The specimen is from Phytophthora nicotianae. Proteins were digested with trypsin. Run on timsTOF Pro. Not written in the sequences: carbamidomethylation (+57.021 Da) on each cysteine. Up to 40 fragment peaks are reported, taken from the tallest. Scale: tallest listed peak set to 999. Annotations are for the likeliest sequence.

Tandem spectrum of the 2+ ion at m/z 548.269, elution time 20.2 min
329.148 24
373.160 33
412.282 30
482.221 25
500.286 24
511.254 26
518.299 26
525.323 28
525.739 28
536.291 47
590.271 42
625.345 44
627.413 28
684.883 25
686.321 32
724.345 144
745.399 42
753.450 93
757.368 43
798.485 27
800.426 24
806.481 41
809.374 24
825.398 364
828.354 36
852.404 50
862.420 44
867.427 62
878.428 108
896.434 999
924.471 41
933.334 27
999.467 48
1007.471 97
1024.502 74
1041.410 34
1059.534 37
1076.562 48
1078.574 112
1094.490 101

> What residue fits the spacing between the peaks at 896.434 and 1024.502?
A gap of 128.068 fits glutamine (Q), residue mass 128.059.

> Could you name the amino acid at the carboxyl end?
R, that is, arginine.

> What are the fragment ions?
- 536.291: y4
- 724.345: y6 +GM
- 825.398: y7 +T
- 896.434: y8 +A
- 1024.502: y9 +Q
- 878.428: y8-H2O
- 1007.471: y9-NH3

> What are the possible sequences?
AQATGMDVFR, probability 0.99

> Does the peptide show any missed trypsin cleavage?
Missed sites: 0.

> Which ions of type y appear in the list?
y4, y6, y7, y8 and y9.